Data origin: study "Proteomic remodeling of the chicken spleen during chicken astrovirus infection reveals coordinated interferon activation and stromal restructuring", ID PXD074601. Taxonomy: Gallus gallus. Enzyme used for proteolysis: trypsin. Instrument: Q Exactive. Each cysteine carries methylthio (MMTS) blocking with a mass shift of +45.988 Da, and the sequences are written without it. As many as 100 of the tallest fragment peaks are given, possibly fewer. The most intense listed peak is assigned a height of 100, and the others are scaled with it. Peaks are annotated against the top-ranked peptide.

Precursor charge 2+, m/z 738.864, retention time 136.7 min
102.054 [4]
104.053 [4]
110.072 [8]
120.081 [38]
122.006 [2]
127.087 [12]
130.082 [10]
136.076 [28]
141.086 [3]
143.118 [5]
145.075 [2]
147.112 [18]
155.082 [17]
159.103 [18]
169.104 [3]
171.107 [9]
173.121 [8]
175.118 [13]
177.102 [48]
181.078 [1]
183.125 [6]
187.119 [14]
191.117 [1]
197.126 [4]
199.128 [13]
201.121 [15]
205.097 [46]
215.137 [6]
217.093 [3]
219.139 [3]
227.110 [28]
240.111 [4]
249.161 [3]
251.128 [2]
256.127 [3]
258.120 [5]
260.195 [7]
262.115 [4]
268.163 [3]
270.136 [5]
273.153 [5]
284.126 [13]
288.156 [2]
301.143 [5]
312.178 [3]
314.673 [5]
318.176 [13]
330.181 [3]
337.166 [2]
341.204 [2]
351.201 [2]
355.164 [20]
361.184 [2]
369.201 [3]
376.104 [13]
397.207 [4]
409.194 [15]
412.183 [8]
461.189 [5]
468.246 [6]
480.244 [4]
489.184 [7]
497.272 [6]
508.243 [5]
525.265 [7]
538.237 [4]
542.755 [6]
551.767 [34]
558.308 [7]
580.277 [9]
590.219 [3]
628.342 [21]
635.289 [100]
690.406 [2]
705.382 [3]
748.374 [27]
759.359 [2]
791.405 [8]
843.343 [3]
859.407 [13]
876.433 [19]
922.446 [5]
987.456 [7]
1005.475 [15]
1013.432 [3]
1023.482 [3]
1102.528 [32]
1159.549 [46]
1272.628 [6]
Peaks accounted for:
- 147.112: y1
- 260.195: y2
- 409.194: y3
- 538.237: y4
- 635.289: y5
- 748.374: y6
- 876.433: y7
- 1005.475: y8
- 1102.528: y9
- 551.767: y9++
- 1159.549: y10
- 580.277: y10++
- 1272.628: y11
- 205.097: b2
- 859.407: y7-NH3
- 987.456: y8-H2O
- 177.102: a2
- 127.087: internal GP-CO
- 155.082: internal GP
- 284.126: internal GPE
- 355.164: internal PEQ
- 397.207: internal LGPE
- 412.183: internal GPEQ
- 468.246: internal PEQL
- 489.184: internal LPEC
- 102.054: E immonium
- 120.081: F immonium
Proposed peptide: GFLGPEQLPECLK (99%)
Modifications: only the fixed ones; Theoretical neutral mass: 1475.7153 Da; Intensity explained: 59%; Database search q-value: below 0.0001; Source protein: Malate dehydrogenase (MDH2, E1BVT3); Residues: 78-90; Order not fixed by the main ion series: G1-F2